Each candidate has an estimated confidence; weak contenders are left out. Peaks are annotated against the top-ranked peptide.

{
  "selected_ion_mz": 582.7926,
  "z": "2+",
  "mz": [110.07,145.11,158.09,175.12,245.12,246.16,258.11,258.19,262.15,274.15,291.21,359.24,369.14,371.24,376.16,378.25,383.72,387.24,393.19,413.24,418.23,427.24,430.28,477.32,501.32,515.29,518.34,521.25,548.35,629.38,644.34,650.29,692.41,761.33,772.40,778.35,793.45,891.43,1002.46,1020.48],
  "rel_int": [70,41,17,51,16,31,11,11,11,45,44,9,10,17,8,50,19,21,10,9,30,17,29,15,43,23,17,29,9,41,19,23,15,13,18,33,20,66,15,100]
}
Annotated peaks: 175.12 = y1+ +R, 262.15 = y2+ +S, 393.19 = y3+ +M, 521.25 = y4+ +Q, 650.29 = y5+ +E, 778.35 = y6+ +Q, 891.43 = y7+ +L, 274.15 = b1+ +[iTRAQ4plex]-E, 387.24 = b2+ +L, 515.29 = b3+ +Q, 644.34 = b4+ +E, 772.40 = b5+ +Q, 158.09 = y1-NH3+, 245.12 = y2-NH3+, 376.16 = y3-NH3+, 761.33 = y6-NH3+, 246.16 = a1+, 359.24 = a2+, 258.11 = int. QE, 145.11 = tag ion
Proposed peptide: [iTRAQ4plex]-ELQEQMSR, probability 99%
From protein: eIF5-mimic protein 2 (Bzw1, Q9CQC6); Protein positions: 260-267; Protein's organism: Mus musculus; Observed mass: 1163.571 Da; Order taken from the database: none

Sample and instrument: Organism(s): Mus musculus. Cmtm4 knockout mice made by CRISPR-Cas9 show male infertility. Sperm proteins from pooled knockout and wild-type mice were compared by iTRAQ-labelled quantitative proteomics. Sample details: material: sperm; itraq mix: Cmtm4 knockout and wild type. The sample was digested using trypsin. Spectra from Q Exactive.